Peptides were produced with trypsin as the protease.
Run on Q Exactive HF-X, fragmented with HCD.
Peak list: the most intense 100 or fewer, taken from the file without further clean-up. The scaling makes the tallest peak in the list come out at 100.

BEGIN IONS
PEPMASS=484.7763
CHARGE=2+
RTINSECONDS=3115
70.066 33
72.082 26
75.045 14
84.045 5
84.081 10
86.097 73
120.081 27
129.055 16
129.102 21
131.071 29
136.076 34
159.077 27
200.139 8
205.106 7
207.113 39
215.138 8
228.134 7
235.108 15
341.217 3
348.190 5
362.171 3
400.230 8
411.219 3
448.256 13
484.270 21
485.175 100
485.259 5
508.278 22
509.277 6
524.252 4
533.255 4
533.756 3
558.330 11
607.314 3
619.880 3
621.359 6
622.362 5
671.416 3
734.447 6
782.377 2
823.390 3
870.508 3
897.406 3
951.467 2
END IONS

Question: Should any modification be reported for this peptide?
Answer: No modification to report.

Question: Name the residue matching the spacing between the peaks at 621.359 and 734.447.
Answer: Here the gap is 113.088, a match for leucine or isoleucine (L/I) with its residue mass of 113.084.

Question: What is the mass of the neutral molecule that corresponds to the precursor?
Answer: Multiplying (m/z − 1.00728) by 2 gives a neutral mass of 967.538 Da.

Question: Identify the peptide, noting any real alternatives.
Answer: AYLLPYTK
How sure: strong

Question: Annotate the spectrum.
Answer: immonium L/I (86.097), a2 (207.113), immonium Y (136.076), immonium P (70.066), y4 (508.278), y1-H2O (129.102), b2 (235.108), b5 (558.330), immonium K-NH3 (84.081), y5 (621.359), y6 (734.447), y4 13C (509.277), y5 13C (622.362), b3 (348.190), int. PYT (362.171), y3 (411.219)

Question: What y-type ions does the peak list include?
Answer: y3, y4, y5 and y6.